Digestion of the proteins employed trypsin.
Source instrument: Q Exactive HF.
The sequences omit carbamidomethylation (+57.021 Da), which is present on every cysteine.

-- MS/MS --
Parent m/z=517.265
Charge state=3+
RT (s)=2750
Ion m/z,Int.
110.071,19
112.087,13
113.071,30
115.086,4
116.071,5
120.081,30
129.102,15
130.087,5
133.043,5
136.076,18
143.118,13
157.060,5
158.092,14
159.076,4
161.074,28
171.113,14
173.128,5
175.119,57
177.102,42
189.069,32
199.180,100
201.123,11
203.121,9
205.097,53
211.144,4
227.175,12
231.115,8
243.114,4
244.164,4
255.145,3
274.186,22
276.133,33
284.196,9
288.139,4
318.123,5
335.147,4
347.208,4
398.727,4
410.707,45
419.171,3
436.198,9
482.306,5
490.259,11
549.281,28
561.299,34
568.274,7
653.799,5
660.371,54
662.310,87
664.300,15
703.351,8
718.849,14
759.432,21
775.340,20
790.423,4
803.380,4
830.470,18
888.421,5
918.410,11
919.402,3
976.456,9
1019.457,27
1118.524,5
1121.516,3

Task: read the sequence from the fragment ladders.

The precursor ion at m/z 517.265 carries charge 3+, so its neutral mass is 1548.773 Da.

Reading from the C-terminal end, the y series starts at water plus a proton (19.018):
y1 175.119: +156.101 = R
y2 335.147: +160.028 = C(+57.02)
y3 436.198: +101.051 = T
y4 549.281: +113.083 = L/I
y5 664.300: +115.019 = D
Between the last y ion and the whole peptide (MH+): 885.48 = an unread stretch

b ladder as read from the N-terminus, with a proton (1.007) as the base:
b2 227.175: +226.168 = a mass that would fit L/I + L/I
b3 284.196: +57.021 = G

b 284.196 plus y 664.300 differs from the neutral mass plus two protons by 602.29 = an unread stretch

Together the steps give [226.168 Da]G[602.29 Da]DLTCR, with each open stretch written as its mass. L = Leu or Ile.

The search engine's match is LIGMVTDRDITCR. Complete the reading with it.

- LI: calculated 226.168, observed 226.168
- MVTDR: calculated 602.285, observed 602.29
Total: 1548.775 Da calculated, 1548.773 Da from the precursor.

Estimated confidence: confident, 99%
Assignments:
175.119: y1
335.147: y2
436.198: y3
549.281: y4
664.300: y5
410.707: y6^2
568.274: y9^2
662.310: y11^2
718.849: y12^2
227.175: b2
284.196: b3
158.092: y1-17
318.123: y2-17
419.171: y3-17
803.380: y6-17
918.410: y7-17
1019.457: y8-17
1118.524: y9-17
653.799: y11-17^2
199.180: a2
143.118: int. IG-28
161.074: int. GM-28
171.113: int. IG
173.128: int. VT-28
189.069: int. GM
201.123: int. VT
203.121: int. MV-28
231.115: int. MV
288.139: int. GMV
112.087: imm(R-17)
133.043: imm(C(cam))